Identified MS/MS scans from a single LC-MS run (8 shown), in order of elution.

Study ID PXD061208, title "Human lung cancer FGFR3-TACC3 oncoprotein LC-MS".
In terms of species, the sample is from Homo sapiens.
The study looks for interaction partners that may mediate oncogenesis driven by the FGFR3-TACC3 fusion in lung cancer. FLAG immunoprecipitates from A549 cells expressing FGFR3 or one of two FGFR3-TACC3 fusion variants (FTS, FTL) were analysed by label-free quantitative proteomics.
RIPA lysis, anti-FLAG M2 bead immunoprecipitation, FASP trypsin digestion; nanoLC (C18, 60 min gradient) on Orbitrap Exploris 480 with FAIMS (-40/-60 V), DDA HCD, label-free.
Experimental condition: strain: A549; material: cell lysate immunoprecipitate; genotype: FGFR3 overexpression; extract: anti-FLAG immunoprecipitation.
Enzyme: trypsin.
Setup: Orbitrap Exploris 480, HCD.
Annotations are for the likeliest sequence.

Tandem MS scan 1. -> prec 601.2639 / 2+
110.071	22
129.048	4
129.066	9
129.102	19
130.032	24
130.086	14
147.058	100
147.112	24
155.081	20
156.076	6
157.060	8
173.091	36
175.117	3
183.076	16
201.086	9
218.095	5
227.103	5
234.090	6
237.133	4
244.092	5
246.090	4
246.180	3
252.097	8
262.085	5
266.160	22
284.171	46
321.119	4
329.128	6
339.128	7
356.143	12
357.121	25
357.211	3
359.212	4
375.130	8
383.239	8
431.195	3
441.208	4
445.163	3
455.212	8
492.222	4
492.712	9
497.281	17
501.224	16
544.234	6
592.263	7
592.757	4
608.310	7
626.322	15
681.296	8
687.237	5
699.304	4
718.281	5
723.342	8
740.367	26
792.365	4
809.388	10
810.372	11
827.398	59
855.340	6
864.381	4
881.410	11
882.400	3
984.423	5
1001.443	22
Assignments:
mz,ion
147.112,y1 +K
284.171,y2 +H
383.239,y3 +V
497.281,y4 +N
626.322,y5 +E
740.367,y6 +N
827.398,y7 +S
1001.443,y8 +C[+71.0371]
501.224,y8(2+)
201.086,b2 +EA
375.130,b3 +C[+71.0371]
129.102,y1-18
130.086,y1-17
266.160,y2-18
608.310,y5-18
723.342,y6-17
809.388,y7-18
810.372,y7-17
984.423,y8-17
492.222,y8-18(2+)
492.712,y8-17(2+)
183.076,b2-18
357.121,b3-18
687.237,b6-18
173.091,a2
592.263,precursor-18(2+)
592.757,precursor-17(2+)
218.095,AC[+71.0371]-28 internal
234.090,C[+71.0371]S-28 internal
237.133,VH internal
244.092,NE internal
246.090,AC[+71.0371] internal
262.085,C[+71.0371]S internal
445.163,SNEN internal
110.071,imm(H)
Possible sequences:
1. EAC[+71.0371]SNENVHK (prob. 90%)
Source protein: RNA-binding protein FXR2 (FXR2, P51116)

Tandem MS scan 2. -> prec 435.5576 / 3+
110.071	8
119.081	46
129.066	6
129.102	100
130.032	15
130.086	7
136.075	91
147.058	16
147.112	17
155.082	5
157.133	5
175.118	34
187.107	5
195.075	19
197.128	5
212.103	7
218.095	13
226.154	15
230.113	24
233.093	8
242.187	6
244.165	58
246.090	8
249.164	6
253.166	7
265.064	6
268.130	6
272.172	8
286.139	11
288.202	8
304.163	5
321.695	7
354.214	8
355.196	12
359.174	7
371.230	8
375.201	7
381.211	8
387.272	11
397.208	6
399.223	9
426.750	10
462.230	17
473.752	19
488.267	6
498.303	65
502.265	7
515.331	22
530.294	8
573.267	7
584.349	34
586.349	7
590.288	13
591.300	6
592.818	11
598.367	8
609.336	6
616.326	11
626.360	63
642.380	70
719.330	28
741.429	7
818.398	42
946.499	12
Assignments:
mz,ion
175.118,y1 +R
304.163,y2 +E
375.201,y3 +A
462.230,y4 +S
590.288,y5 +Q
719.330,y6 +E
818.398,y7 +V
946.499,y8 +K
473.752,y8(2+)
530.294,y9(2+) +I
246.090,b2 +C[+71.0371]A
359.174,b3 +I
573.267,y5-17
147.058,a1
218.095,a2
Possible sequences:
1. C[+71.0371]AIKVEQSAER (prob. 90%)

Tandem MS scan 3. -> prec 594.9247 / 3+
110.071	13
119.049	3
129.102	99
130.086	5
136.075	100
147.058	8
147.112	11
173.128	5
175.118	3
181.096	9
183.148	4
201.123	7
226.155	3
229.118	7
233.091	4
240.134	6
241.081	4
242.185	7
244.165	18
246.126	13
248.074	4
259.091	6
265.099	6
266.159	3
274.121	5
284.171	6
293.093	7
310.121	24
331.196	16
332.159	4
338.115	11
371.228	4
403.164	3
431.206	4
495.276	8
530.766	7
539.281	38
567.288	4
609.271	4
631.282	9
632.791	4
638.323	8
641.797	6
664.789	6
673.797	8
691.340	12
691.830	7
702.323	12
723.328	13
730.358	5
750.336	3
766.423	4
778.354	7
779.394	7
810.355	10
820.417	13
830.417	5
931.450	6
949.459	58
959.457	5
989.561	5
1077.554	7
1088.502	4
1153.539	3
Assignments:
mz,ion
147.112,y1 +K
284.171,y2 +H
431.206,y3 +M[+15.9949]
631.282,y5 +AE
702.323,y6 +A
830.417,y7 +K
959.457,y8 +E
1088.502,y9 +E
609.271,y10(2+) +E
673.797,y11(2+) +E
723.328,y12(2+) +V
810.355,y13(2+) +C[+71.0371]
338.115,b2 +YC[+71.0371]
129.102,y1-18
130.086,y1-17
266.159,y2-18
567.288,y5-64
638.323,y6-64
766.423,y7-64
1153.539,y10-64
641.797,y11-64(2+)
664.789,y11-18(2+)
778.354,y13-64(2+)
310.121,a2
403.164,C[+71.0371]VE internal
110.071,imm(H)
136.075,imm(Y)
Possible sequences:
1. YC[+71.0371]VEEEEKAAEM[+15.9949]HK (prob. 90%)
Source protein: General transcription factor II-I (GTF2I, P78347)
Looks chimeric with: IKEENFVSPK, 2+, precursor 595.82. Ions: b2 242.185, y2 244.165, y3 331.196, b3 371.228, y7 820.417, y8 949.459, y9 1077.554

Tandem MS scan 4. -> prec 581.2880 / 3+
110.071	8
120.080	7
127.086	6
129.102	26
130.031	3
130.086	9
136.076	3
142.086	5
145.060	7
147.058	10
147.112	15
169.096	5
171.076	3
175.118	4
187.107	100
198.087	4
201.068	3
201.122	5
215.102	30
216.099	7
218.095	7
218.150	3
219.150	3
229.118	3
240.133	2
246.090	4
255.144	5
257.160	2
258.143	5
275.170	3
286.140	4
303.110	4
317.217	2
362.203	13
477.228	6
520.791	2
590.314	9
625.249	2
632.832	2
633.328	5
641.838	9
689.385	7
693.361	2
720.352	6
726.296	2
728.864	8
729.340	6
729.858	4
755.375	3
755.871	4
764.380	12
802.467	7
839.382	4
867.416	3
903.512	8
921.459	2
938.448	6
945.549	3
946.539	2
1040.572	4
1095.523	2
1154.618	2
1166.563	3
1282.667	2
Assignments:
mz,ion
147.112,y1 +K
275.170,y2 +Q
362.203,y3 +S
477.228,y4 +D
590.314,y5 +L
689.385,y6 +V
802.467,y7 +L
903.512,y8 +T
1040.572,y9 +H
520.791,y9(2+)
1154.618,y10 +N
1282.667,y12 +GA
641.838,y12(2+)
728.864,y13(2+) +C[+71.0371]
764.380,y14(2+) +A
215.102,b2 +DV
286.140,b3 +A
633.328,b12(2+)
129.102,y1-18
130.086,y1-17
257.160,y2-18
632.832,y12-18(2+)
720.352,y13-17(2+)
755.375,y14-18(2+)
755.871,y14-17(2+)
187.107,a2
258.143,a3
198.087,SQ-18 internal
201.122,LD-28 internal
216.099,SQ internal
218.095,AC[+71.0371]-28 internal
229.118,LD internal
246.090,AC[+71.0371] internal
303.110,AC[+71.0371]G internal
110.071,imm(H)
Possible sequences:
1. DVAC[+71.0371]GANHTLVLDSQK (prob. 90%)
Source protein: Protein RCC2 (RCC2, Q9P258)

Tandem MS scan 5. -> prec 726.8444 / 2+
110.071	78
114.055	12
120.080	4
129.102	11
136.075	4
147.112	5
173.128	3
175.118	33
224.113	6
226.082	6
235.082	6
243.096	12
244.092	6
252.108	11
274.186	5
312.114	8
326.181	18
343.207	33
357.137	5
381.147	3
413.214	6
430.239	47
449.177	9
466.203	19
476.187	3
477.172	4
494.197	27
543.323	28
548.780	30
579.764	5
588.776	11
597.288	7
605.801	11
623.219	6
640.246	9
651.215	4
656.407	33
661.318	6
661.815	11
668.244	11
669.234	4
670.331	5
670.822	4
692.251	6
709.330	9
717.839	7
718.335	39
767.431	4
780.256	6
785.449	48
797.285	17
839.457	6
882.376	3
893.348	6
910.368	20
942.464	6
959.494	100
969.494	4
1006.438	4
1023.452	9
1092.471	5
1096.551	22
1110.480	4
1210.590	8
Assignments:
mz,ion
175.118,y1 +R
343.207,y3 +PA
430.239,y4 +S
543.323,y5 +L
656.407,y6 +L
785.449,y7 +E
959.494,y8 +C[+71.0371]
1096.551,y9 +H
548.780,y9(2+)
1210.590,y10 +N
605.801,y10(2+)
114.055,b1 +[+42.0106]-A
243.096,b2 +E
357.137,b3 +N
494.197,b4 +H
668.244,b5 +C[+71.0371]
797.285,b6 +E
910.368,b7 +L
1023.452,b8 +L
1110.480,b9 +S
326.181,y3-17
413.214,y4-17
767.431,y7-18
942.464,y8-17
597.288,y10-17(2+)
661.318,y11-18(2+)
661.815,y11-17(2+)
476.187,b4-18
477.172,b4-17
651.215,b5-17
780.256,b6-17
893.348,b7-17
1092.471,b9-18
466.203,a4
640.246,a5
882.376,a7
717.839,precursor-18(2+)
718.335,precursor-17(2+)
224.113,NH-28 internal
226.082,EN-18 internal
244.092,EN internal
252.108,NH internal
312.114,HC[+71.0371] internal
381.147,ENH internal
110.071,imm(H)
Possible sequences:
1. [+42.0106]-AENHC[+71.0371]ELLSPAR (prob. 90%)
Source protein: BTB/POZ domain-containing protein KCTD5 (KCTD5, Q9NXV2)

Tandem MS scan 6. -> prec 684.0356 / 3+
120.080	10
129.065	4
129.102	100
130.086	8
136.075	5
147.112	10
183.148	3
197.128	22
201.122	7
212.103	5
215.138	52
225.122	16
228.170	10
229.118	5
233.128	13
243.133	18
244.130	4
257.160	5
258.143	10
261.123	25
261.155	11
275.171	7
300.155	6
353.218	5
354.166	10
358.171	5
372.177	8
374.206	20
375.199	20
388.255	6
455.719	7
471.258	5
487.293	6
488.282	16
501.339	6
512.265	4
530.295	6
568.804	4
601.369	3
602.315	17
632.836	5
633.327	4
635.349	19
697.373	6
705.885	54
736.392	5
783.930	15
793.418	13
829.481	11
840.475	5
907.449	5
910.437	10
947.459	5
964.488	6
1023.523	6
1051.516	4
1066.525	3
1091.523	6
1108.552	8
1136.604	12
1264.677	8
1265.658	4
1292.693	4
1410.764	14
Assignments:
mz,ion
147.112,y1 +K
261.155,y2 +N
375.199,y3 +N
635.349,y5 +FL
736.392,y6 +T
793.418,y7 +G
964.488,y9 +GN
1051.516,y10 +S
228.170,b2 +VK
488.282,b4 +PY
601.369,b5 +I
829.481,b7 +ID
129.102,y1-18
130.086,y1-17
244.130,y2-17
358.171,y3-17
947.459,y9-17
602.315,y12-18(2+)
471.258,b4-17
258.143,LGS internal
374.206,PYI internal
487.293,PYII internal
120.080,imm(F)
136.075,imm(Y)
Possible sequences:
1. VKPYIIDLGSGNGTFLNNK (prob. 99%)
Chemical formula: C93H148N24O28; Explained intensity: 44%; Source protein: Smad nuclear-interacting protein 1 (SNIP1, Q8TAD8)

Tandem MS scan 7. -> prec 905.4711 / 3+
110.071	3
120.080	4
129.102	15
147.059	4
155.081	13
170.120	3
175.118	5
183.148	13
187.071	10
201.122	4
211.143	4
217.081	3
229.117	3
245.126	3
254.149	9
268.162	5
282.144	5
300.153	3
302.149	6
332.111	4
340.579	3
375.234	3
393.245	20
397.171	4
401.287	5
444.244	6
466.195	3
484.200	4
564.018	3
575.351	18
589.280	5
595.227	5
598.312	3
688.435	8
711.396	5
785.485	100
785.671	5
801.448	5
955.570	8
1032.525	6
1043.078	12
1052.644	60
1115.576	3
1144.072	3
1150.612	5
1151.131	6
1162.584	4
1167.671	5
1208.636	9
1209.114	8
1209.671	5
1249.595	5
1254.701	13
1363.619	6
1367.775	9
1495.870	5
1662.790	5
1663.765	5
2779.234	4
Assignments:
mz,ion
175.118,y1 +R
375.234,y3 +LS
575.351,y5 +TV
688.435,y6 +I
785.485,y7 +P
393.245,y7(2+)
1052.644,y10 +PGI
1167.671,y11 +D
1254.701,y12 +S
1367.775,y13 +L
1495.870,y14 +K
955.570,y18(2+)
1150.612,y21(2+) +SEC[+71.0371]
187.071,b2 +EG
300.153,b3 +I
1662.790,b15
245.126,y2-17
282.144,b3-18
397.171,b4-18
484.200,b5-18
155.081,GP internal
183.148,IP-28 internal
201.122,LS internal
211.143,IP internal
217.081,SE internal
229.117,ID internal
268.162,PGI internal
302.149,GPF internal
332.111,DSE internal
444.244,KLSD internal
120.080,imm(F)
Possible sequences:
1. EGIDSEC[+71.0371]GPFIKLSDPGIPITVLSR (prob. 90%)
Source protein: Tyrosine-protein kinase JAK1 (JAK1, P23458)

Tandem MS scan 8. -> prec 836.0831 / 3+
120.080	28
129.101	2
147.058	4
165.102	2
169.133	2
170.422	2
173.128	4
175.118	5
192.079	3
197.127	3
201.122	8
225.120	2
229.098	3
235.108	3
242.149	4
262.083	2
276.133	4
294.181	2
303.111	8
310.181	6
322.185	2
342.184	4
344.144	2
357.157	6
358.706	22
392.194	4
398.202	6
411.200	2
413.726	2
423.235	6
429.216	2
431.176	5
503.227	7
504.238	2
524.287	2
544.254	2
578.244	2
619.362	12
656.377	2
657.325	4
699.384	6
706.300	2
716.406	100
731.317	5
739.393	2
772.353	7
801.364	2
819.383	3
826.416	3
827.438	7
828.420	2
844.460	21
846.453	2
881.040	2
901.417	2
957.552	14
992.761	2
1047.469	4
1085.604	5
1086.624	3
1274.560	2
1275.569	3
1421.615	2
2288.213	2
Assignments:
mz,ion
175.118,y1 +R
322.185,y2 +F
423.235,y3 +T
619.362,y5 +PV
310.181,y5(2+)
716.406,y6 +P
358.706,y6(2+)
844.460,y7 +Q
957.552,y8 +L
1085.604,y9 +Q
201.122,b2 +LS
503.227,b4 +C[+71.0371]Q
731.317,b6 +PM
1274.560,b11
699.384,y6-17
827.438,y7-17
413.726,y7-18(2+)
357.157,b3-18
173.128,a2
169.133,PV-28 internal
197.127,PV internal
229.098,PM internal
242.149,QL internal
262.083,SC[+71.0371] internal
276.133,FQ internal
294.181,PPV internal
303.111,C[+71.0371]Q internal
342.184,PML internal
344.144,LDD internal
429.216,PMLS internal
431.176,SLDD internal
657.325,PMLSLD internal
120.080,imm(F)
1275.569,b11+i
Possible sequences:
1. LSC[+71.0371]QPMLSLDDFQLQPPVTFR (prob. 90%)
Source protein: Nucleoplasmin-3 (NPM3, O75607)